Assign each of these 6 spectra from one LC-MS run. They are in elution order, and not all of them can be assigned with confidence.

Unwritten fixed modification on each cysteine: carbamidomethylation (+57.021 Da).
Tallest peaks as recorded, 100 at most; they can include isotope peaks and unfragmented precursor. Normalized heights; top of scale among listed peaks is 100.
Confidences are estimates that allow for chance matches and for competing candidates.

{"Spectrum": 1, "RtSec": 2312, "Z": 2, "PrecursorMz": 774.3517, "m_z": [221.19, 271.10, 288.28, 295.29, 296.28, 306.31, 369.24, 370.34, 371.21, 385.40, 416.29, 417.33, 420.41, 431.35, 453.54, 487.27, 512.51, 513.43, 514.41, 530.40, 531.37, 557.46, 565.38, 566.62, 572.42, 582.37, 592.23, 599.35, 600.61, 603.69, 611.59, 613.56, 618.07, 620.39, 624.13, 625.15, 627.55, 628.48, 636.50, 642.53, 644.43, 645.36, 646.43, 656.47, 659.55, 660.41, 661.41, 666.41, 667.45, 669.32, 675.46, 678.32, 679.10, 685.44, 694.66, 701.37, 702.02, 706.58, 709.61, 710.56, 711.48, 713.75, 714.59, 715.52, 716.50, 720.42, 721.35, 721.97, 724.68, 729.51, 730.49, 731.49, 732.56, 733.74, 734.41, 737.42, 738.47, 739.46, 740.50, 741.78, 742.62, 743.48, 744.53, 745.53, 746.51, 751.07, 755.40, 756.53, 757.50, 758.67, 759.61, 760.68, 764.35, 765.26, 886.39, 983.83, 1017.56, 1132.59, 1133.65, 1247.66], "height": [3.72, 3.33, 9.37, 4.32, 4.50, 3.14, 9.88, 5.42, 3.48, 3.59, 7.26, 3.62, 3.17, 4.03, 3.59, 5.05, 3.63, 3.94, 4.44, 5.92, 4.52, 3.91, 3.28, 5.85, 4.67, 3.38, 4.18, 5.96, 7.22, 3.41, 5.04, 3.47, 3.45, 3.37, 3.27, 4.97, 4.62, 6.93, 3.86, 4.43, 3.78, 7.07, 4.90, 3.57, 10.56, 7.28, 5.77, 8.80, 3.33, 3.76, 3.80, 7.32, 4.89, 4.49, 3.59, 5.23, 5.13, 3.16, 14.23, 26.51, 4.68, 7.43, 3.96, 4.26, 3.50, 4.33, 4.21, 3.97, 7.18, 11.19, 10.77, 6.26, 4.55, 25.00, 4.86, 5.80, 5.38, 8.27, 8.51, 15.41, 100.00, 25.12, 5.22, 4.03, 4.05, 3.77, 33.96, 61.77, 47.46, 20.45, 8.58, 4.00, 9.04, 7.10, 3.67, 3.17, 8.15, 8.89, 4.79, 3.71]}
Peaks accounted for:
y2 306.31
y3 420.41
y5 620.39
y8 1017.56
y9 1132.59
y10 1247.66
y12++ 710.56
b4 416.29
b6 678.32
y2-H2O 288.28
y6-H2O 739.46
y6-NH3 740.50
b5-H2O 513.43
b5-NH3 514.41
y9 13C 1133.65
Rank 1: KTAN[Deamidated]DM[Oxidation]IHAENMR (85%)

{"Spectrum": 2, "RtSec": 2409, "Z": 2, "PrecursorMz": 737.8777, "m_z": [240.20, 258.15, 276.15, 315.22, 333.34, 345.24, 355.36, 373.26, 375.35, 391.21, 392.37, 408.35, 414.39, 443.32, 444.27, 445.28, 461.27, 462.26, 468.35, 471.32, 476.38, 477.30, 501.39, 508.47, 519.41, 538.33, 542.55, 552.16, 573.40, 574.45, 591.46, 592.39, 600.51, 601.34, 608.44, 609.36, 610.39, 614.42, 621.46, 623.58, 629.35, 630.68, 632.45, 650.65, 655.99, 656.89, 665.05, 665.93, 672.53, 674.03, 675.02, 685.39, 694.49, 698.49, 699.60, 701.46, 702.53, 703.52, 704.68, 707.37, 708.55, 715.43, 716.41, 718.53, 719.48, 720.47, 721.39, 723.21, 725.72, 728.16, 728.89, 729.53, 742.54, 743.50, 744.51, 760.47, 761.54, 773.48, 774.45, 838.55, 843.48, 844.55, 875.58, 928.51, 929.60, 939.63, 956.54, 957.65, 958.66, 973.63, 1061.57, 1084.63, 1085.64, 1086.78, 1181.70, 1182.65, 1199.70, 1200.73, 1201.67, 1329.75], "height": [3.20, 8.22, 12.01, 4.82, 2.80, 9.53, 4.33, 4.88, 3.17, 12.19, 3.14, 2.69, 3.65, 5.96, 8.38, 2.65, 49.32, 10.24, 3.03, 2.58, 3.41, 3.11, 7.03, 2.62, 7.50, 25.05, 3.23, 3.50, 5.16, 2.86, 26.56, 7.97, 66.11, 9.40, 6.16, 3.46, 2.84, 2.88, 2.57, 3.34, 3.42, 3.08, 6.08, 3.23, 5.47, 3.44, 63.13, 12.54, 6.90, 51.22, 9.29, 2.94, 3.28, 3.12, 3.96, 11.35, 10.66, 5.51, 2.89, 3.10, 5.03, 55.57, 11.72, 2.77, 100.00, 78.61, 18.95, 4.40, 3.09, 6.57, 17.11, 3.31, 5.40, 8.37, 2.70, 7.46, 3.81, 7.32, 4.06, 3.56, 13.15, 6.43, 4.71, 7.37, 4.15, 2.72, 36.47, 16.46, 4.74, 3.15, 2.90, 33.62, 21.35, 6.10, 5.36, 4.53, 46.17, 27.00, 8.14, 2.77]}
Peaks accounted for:
y2 276.15
y3 391.21
y4 519.41
y5 632.45
y6 760.47
y7 875.58
y9 1061.57
b4 414.39
b5 471.32
b7 715.43
b8 843.48
b9 956.54
b10 1084.63
b11 1199.70
b12++ 665.05
y2-H2O 258.15
y3-H2O 373.26
y4-H2O 501.39
y5-H2O 614.42
y6-H2O 742.54
y6-NH3 743.50
b11-H2O 1181.70
a5 443.32
a9 928.51
b6 or b11++ 600.51
prec-H2O++ 728.89
y3 13C 392.37
b7 13C 716.41
y6-NH3 13C 744.51
y6 13C 761.54
b8 13C 844.55
b9 13C 957.65
b10 13C 1085.64
b11 13C 1200.73
Rank 1: RGSIGEN[Deamidated]QIKDEK (99%)

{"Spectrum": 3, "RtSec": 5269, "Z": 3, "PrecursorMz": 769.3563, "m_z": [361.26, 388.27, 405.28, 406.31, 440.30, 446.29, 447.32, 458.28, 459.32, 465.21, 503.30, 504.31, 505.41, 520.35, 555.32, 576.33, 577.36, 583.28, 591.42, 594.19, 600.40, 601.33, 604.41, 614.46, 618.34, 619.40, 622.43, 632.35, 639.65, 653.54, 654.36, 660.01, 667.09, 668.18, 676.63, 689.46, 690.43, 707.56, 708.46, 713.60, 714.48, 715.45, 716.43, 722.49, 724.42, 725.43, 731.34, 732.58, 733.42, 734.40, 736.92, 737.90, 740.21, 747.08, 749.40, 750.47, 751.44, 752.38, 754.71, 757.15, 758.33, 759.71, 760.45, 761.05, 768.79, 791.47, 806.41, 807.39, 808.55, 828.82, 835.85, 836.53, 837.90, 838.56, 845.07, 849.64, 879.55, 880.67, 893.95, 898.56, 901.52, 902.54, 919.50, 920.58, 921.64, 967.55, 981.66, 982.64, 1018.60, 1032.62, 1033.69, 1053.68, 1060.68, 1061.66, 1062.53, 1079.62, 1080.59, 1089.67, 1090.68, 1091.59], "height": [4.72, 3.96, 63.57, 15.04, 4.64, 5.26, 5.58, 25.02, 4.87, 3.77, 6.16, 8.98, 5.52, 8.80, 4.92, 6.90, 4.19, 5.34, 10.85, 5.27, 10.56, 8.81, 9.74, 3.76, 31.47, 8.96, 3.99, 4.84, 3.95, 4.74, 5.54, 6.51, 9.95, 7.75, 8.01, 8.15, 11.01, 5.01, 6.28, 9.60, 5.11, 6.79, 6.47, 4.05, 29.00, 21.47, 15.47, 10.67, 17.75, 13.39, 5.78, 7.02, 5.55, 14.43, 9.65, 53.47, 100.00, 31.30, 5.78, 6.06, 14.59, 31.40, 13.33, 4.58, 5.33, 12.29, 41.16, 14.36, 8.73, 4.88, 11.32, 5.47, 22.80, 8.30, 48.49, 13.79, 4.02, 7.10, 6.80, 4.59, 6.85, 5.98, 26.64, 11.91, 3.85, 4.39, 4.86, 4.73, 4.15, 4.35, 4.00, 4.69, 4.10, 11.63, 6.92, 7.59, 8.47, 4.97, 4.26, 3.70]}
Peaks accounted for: none
Rank 1: none found

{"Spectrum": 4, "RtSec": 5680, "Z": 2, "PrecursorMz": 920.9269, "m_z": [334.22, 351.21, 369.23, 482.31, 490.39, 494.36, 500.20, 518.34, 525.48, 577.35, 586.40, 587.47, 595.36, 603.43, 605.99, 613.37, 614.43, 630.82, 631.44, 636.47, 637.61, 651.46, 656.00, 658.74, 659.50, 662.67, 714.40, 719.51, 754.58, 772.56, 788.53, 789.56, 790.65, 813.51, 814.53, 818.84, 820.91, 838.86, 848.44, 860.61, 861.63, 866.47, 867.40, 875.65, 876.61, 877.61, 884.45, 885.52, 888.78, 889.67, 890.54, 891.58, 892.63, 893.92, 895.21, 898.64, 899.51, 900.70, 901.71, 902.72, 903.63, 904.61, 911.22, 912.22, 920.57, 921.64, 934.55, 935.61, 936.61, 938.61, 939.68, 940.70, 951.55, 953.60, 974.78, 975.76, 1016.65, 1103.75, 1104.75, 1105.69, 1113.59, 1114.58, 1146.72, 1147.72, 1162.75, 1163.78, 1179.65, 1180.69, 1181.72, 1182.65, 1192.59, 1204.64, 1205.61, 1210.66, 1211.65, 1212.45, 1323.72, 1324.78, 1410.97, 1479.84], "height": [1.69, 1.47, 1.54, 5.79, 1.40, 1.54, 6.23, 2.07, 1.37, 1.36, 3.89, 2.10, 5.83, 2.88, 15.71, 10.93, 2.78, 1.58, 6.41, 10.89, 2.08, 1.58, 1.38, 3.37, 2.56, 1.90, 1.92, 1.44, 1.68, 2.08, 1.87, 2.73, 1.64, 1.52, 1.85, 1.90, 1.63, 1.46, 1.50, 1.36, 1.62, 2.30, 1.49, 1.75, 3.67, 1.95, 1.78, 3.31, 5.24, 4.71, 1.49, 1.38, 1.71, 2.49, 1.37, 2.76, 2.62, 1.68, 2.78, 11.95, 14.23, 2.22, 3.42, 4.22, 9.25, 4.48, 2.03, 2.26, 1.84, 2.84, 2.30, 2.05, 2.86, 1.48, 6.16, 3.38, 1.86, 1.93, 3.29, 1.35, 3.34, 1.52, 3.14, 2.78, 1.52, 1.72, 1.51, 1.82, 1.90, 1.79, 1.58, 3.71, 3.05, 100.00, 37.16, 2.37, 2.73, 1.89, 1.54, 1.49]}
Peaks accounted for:
y8 1113.59
y9 1210.66
y9++ 605.99
y10 1323.72
b5 518.34
b6 631.44
b6-H2O 613.37
a6 603.43
b6-H2O 13C 614.43
y8 13C 1114.58
y9 13C 1211.65
y10 13C 1324.78
Rank 1: ISETSLPPDM[Oxidation]YE[Methyl]CLR (60%); ISETSLPPD[Methyl]M[Oxidation]YECLR (15%); ISETSLPPDM[Oxidation]YECLR[Methyl] (10%)

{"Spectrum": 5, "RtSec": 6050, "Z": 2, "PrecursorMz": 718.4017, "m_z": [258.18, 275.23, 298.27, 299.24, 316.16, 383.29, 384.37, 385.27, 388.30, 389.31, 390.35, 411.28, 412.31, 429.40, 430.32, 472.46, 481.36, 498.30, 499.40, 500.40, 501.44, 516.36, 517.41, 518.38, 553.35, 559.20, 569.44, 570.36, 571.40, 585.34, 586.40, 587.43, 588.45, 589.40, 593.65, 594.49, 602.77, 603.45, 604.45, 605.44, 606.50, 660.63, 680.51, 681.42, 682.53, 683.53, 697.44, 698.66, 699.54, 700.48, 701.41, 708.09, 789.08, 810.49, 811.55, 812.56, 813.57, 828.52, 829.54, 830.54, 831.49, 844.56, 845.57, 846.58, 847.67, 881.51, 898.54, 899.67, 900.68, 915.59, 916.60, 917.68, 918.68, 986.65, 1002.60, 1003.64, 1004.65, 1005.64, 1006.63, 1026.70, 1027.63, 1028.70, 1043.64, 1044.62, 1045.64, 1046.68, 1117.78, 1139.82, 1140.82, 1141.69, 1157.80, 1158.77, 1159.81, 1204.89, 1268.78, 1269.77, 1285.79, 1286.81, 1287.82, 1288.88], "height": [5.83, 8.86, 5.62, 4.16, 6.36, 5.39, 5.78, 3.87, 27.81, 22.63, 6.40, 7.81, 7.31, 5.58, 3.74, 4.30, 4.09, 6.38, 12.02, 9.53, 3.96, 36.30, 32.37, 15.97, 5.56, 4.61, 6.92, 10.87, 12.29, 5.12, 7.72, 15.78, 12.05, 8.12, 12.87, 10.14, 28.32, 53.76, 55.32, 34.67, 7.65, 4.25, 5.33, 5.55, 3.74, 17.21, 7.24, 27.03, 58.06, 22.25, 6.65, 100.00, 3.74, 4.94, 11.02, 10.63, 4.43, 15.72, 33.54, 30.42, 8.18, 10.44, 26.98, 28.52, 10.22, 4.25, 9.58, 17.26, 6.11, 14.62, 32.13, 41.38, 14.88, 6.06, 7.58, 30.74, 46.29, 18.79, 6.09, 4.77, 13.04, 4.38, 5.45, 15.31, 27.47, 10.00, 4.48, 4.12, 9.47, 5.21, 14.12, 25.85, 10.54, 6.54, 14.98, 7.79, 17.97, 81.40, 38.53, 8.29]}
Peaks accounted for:
y7 846.58
y8 917.68
y9 1046.68
y10 1159.81
b2 275.23
b3 388.30
b7 829.54
b8 916.60
b9 1003.64
y5-H2O 587.43
y8-H2O 899.67
b4-H2O 499.40
b5-H2O 570.36
b6-H2O 683.53
b7-H2O 811.55
b8-H2O 898.54
b9-NH3 986.65
b5-NH3 or y10-H2O++ 571.40
prec-H2O++ 708.09
y7 13C 847.67
y8 13C 918.68
Rank 1: HHLEALQSSKRK picked at isotope +2 (99%)

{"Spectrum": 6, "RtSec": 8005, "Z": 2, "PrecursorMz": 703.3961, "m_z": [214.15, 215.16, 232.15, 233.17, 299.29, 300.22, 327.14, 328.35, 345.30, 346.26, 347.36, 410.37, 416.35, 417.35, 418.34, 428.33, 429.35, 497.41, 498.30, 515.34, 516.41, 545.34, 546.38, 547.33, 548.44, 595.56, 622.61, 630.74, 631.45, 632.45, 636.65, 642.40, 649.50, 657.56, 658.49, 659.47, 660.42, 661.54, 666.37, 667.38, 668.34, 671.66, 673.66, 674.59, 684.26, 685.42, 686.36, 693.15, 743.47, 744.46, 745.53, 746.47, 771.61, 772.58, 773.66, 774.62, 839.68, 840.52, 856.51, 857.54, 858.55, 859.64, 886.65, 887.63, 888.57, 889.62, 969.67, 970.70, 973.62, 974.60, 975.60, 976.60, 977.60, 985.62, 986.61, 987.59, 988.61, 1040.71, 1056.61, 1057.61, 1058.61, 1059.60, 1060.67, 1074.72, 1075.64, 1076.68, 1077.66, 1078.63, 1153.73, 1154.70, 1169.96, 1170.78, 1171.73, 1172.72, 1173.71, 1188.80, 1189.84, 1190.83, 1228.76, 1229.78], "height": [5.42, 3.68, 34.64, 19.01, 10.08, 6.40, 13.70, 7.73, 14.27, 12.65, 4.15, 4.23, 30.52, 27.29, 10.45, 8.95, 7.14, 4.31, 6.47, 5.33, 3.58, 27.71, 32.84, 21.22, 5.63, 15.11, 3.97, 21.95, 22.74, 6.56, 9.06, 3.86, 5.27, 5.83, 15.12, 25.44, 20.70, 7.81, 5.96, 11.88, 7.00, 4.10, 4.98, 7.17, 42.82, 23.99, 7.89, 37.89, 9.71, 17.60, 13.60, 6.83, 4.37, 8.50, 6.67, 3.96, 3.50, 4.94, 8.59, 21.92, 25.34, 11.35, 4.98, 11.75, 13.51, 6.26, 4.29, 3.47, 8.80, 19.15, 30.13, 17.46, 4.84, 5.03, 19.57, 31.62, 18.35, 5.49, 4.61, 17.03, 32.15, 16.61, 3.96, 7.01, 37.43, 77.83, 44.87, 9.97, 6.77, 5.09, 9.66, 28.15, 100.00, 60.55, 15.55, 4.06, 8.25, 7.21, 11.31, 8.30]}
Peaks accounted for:
y2 232.15
y4 416.35
y6 660.42
y9 975.60
y10 1074.72
b4 428.33
b7 743.47
b8 840.52
b9 987.59
b11 1171.73
b12 1228.76
y5-H2O 545.34
y5-NH3 546.38
y6-H2O 642.40
y10-NH3 1057.61
b4-H2O 410.37
b9-H2O 969.67
b11-H2O 1153.73
prec-H2O++ 693.15
y6 13C 661.54
y9 13C 976.60
b9 13C 988.61
b11 13C 1172.72
b12 13C 1229.78
Rank 1: LKSVAFPPFPSGR picked at isotope +3 (65%); VDSTPLFQVALGR picked at isotope +3 (5%)

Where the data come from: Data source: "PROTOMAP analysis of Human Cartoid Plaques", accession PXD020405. Sample: Homo sapiens. The study compares the proteome of ruptured (ulcerated) regions of human carotid atherosclerotic plaques with stable plaque tissue from the same specimens, using the PROTOMAP approach. Experimental condition: material: carotid atherosclerotic plaque tissue; clinical group: carotid atherosclerosis; method: SDS-PAGE in-gel tryptic digest, label-free LC-MS/MS; fraction: gel band 7. Proteolysis was carried out with trypsin. Acquired with CID fragmentation. MS2 resolution: low (0.5 m/z tolerance).